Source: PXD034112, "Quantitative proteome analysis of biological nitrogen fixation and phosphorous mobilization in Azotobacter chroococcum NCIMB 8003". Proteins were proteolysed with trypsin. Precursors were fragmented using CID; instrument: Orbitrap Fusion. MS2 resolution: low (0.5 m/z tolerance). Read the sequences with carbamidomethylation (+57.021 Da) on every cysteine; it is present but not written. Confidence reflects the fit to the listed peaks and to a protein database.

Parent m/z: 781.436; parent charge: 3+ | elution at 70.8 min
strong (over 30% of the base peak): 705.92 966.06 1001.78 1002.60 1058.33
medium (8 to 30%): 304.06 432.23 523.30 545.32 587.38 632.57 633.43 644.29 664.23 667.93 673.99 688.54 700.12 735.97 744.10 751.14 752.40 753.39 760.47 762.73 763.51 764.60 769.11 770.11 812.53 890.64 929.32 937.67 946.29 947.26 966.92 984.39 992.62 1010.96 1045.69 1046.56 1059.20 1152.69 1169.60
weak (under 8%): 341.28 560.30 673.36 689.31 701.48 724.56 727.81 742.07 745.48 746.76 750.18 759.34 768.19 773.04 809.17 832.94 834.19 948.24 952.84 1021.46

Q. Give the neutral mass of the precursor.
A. First m/z − 1.00728, then × 3: 2341.286 Da.

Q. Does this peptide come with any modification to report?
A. None.

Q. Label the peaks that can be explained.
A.
| m/z | ion |
|---|---|
| 560.30 | y5 |
| 673.36 | y6 |
| 1045.69 | y10 |
| 523.30 | y10^2+ |
| 587.38 | y11^2+ |
| 688.54 | y13^2+ |
| 752.40 | y14^2+ |
| 809.17 | y15^2+ |
| 937.67 | y17^2+ |
| 1001.78 | y19^2+ |
| 1058.33 | y20^2+ |
| 705.92 | y20^3+ |
| 341.28 | b3 |
| 1169.60 | b11 |
| 1021.46 | b10-NH3 |
| 1046.56 | y10 M+1 |

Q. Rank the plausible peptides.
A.
1. NLIGAEQLQAMKPGAFLINTGR - 98%

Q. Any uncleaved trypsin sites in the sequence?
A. No missed cleavages.

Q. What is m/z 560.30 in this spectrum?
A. The ion at m/z 560.30 is y5, corresponding to the last 5 residues (INTGR), charge 1+.

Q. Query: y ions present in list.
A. y5, y6, y10, y11, y13, y14, y15, y17, y19 and y20.

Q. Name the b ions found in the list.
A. b3 and b11.